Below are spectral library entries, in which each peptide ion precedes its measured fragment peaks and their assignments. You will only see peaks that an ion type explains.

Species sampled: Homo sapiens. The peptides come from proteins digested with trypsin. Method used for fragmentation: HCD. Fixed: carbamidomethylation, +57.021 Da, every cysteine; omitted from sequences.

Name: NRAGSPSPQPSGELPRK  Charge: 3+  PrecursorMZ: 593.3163
x 883.500 rel_int 999 ion y8
x 670.327 rel_int 849 ion b7
x 442.253 rel_int 342 ion y8++
x 226.119 rel_int 316 ion PQ internal
x 895.438 rel_int 261 ion b9
x 652.318 rel_int 188 ion b7-H2O
x 486.242 rel_int 162 ion b5
x 786.448 rel_int 162 ion y7
x 642.328 rel_int 132 ion a7
x 198.123 rel_int 106 ion PQ-CO internal
x 699.418 rel_int 95 ion y6
x 554.807 rel_int 88 ion y10++
x 292.150 rel_int 74 ion b6++
x 994.532 rel_int 69 ion y9-NH3
x 546.299 rel_int 68 ion y10-NH3++
x 335.666 rel_int 67 ion b7++
x 384.194 rel_int 64 ion b8++
x 185.092 rel_int 58 ion SP internal
x 1108.608 rel_int 51 ion y10
x 400.269 rel_int 49 ion y3
x 513.350 rel_int 47 ion y4
x 375.187 rel_int 45 ion b8-H2O++
x 326.662 rel_int 42 ion b7-H2O++
x 497.773 rel_int 37 ion y9-NH3++
x 129.102 rel_int 36 ion y1-H2O
Conf.: 0.98

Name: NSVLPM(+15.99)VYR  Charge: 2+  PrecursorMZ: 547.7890
x 681.338 rel_int 999 ion y5
x 301.150 rel_int 851 ion b3
x 617.340 rel_int 718 ion y5-CH4SO
x 283.140 rel_int 475 ion b3-H2O
x 794.422 rel_int 452 ion y6
x 202.082 rel_int 447 ion b2
x 341.173 rel_int 444 ion y5++
x 86.097 rel_int 440 ion immonium L/I
x 730.424 rel_int 370 ion y6-CH4SO
x 174.087 rel_int 297 ion a2
x 136.076 rel_int 164 ion immonium Y
x 893.493 rel_int 161 ion y7
x 284.124 rel_int 153 ion b3-NH3
x 829.493 rel_int 153 ion y7-CH4SO
x 87.056 rel_int 146 ion a1
x 273.155 rel_int 144 ion a3
x 175.119 rel_int 120 ion y1
x 187.108 rel_int 118 ion SV internal
x 184.072 rel_int 109 ion b2-H2O
x 397.715 rel_int 99 ion y6++
Conf.: 0.98

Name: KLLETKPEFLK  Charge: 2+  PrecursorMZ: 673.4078
x 129.103 rel_int 999 ion y1-H2O
x 1104.631 rel_int 414 ion y9
x 633.361 rel_int 361 ion y5
x 991.547 rel_int 269 ion y8
x 147.113 rel_int 237 ion y1
x 552.818 rel_int 210 ion y9++
x 862.503 rel_int 193 ion y7
x 1217.718 rel_int 185 ion y10
x 130.087 rel_int 142 ion y1-NH3
x 664.899 rel_int 131 ion p-NH3++
x 609.363 rel_int 128 ion y10++
x 242.186 rel_int 124 ion b2
x 407.265 rel_int 112 ion y3
x 260.197 rel_int 106 ion y2
x 355.270 rel_int 100 ion b3
x 120.081 rel_int 93 ion immonium F
x 1199.705 rel_int 92 ion b10
x 664.406 rel_int 89 ion p-H2O++
x 1086.621 rel_int 89 ion b9
x 713.455 rel_int 86 ion b6
x 761.460 rel_int 73 ion y6
x 973.532 rel_int 69 ion y8-H2O
x 600.357 rel_int 66 ion b10++
x 101.108 rel_int 65 ion a1
x 374.171 rel_int 64 ion PEF internal
x 224.176 rel_int 60 ion b2-H2O
x 484.314 rel_int 59 ion b4
Conf.: 0.99

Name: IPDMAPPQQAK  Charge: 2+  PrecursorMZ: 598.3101
x 668.373 rel_int 999 ion y6
x 213.087 rel_int 280 ion PD internal
x 344.127 rel_int 242 ion PDM internal
x 415.164 rel_int 170 ion PDMA internal
x 571.319 rel_int 157 ion y5
x 985.478 rel_int 156 ion y9
x 739.410 rel_int 149 ion y7
x 870.451 rel_int 120 ion y8
x 129.102 rel_int 106 ion y1-H2O
x 147.113 rel_int 105 ion y1
x 541.768 rel_int 98 ion y10++
x 185.092 rel_int 75 ion PD-CO internal
x 522.268 rel_int 74 ion PPQQA internal
x 451.229 rel_int 68 ion PPQQ internal
x 183.149 rel_int 62 ion a2
x 326.171 rel_int 62 ion b3
x 334.690 rel_int 50 ion y6++
x 130.086 rel_int 48 ion y1-NH3
x 1082.530 rel_int 41 ion y10
x 211.144 rel_int 38 ion b2
x 323.172 rel_int 37 ion PPQ internal
x 346.208 rel_int 32 ion y3
x 651.346 rel_int 32 ion y6-NH3
x 528.250 rel_int 30 ion b5
x 500.252 rel_int 28 ion a5
Conf.: 0.99